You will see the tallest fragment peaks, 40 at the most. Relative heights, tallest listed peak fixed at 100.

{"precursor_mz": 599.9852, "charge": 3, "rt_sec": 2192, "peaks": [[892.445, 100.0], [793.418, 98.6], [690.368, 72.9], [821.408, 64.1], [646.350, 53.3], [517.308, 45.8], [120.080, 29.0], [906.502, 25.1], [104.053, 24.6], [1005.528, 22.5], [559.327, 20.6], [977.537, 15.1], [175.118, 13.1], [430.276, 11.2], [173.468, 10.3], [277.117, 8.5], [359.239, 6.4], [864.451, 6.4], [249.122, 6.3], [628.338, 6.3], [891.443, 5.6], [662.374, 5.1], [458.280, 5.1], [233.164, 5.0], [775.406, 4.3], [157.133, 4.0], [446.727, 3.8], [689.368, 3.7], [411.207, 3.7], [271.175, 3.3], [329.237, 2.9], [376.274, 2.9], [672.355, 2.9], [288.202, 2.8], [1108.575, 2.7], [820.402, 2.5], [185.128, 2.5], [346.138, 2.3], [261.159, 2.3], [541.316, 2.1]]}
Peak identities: y1 175.118; y2 288.202; y3 359.239; y4 430.276; y5 517.308; y6 646.350; y7 793.418; y8 906.502; y9 977.537; y10 1108.575; b1 329.237; b2 458.280; b3 559.327; b4 690.368; b5 821.408; b6 892.445; b7 1005.528; y2-17 271.175; y6-18 628.338; y7-18 775.406; b3-18 541.316; b4-18 672.355; a4 662.374; a6 864.451; int(AI-28) 157.133; int(AI) 185.128; int(IF-28) 233.164; int(FE-28) 249.122; int(IF) 261.159; int(FE) 277.117; imm. M 104.053; imm. F 120.080
Possible identities:
1. (+229.16)-VETMMAIFESAALR (0.99)
Modifications: a TMT 6/10/11-plex tag on the N-terminus; Chemical formula: C76[13C]4H133N18[15N]O23S2; Matched intensity: 95%; Bond coverage: 13 of 13; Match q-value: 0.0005; Protein match: Putative F-box protein (CTHT_0061580, G0SFC7); Residues: 290-303; Residues whose order the peaks leave open: none

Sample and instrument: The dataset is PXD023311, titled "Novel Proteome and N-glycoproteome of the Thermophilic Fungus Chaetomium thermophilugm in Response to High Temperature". Source organism: Thermochaetoides thermophila. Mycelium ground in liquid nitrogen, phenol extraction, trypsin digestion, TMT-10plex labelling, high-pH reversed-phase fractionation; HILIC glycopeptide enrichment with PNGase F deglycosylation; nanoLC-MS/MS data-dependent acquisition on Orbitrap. Conditions of this sample: strain: CGMCC 3.17990; material: mycelium; medium: CCM medium; time: 3 days growth; temperature: 30, 50 and 55 °C mixed in one TMT set; fraction: 5. Digest: trypsin. MS2 spectra: HCD, acquired on Q Exactive Plus.